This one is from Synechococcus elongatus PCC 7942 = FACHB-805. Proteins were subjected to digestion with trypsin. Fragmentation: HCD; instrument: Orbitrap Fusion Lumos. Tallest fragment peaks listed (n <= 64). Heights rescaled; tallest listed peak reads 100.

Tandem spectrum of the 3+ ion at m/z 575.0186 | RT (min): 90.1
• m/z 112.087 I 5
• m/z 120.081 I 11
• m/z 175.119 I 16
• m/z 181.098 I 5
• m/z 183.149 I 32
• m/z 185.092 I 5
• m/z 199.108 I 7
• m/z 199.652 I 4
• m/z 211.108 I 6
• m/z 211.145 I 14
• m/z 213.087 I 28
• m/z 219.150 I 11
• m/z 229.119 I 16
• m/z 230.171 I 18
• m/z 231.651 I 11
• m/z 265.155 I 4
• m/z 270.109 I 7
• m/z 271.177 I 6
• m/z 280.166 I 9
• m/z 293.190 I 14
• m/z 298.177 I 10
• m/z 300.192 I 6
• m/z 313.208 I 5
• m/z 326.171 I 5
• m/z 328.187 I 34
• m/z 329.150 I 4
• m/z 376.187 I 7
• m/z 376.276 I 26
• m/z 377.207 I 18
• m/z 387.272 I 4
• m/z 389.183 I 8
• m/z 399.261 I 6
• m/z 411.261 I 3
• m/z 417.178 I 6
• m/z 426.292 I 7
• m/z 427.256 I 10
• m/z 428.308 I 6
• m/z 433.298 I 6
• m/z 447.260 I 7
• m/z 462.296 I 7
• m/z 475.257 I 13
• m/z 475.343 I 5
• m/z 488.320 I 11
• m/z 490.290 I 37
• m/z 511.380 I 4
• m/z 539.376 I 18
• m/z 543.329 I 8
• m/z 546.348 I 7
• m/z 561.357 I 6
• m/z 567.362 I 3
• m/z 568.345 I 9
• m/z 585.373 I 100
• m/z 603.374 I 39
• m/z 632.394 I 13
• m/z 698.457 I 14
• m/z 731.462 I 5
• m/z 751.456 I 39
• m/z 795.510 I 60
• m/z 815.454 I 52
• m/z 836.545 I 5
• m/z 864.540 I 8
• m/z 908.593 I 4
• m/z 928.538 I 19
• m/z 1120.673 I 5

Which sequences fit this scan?
[TMT6plex]-M[Oxidation]ILPDLPLPTVIR
Certainty: 0.99

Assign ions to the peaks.
imm. R-NH3	112.087
y1+	175.119
PT-H2O internal	181.098
LP-CO internal	183.149
PD-CO internal	185.092
PT internal	199.108
LP internal	211.145
PD internal	213.087
DL internal	229.119
whole tag	230.171
y2-NH3+	271.177
PTV-H2O internal	280.166
y5++	293.190
PTV internal	298.177
LPD internal	326.171
b1+	377.207
y3+	387.272
LPTV internal	411.261
b2-CH4SO+	426.292
a2+	462.296
y4+	488.320
b2+	490.290
b3-CH4SO+	539.376
y5-H2O+	567.362
y5-NH3+	568.345
y5+	585.373
b3+	603.374
y6+	698.457
b5-CH4SO+	751.456
y7+	795.510
b5+	815.454
b6-CH4SO+	864.540
y8+	908.593
b6+	928.538
y10+	1120.673

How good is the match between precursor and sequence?
m/z (calc) = 575.0178; error = +1.3 ppm.

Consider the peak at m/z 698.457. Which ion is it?
That peak, m/z 698.457, is y6+: the last 6 residues (LPTVIR), charge 1+.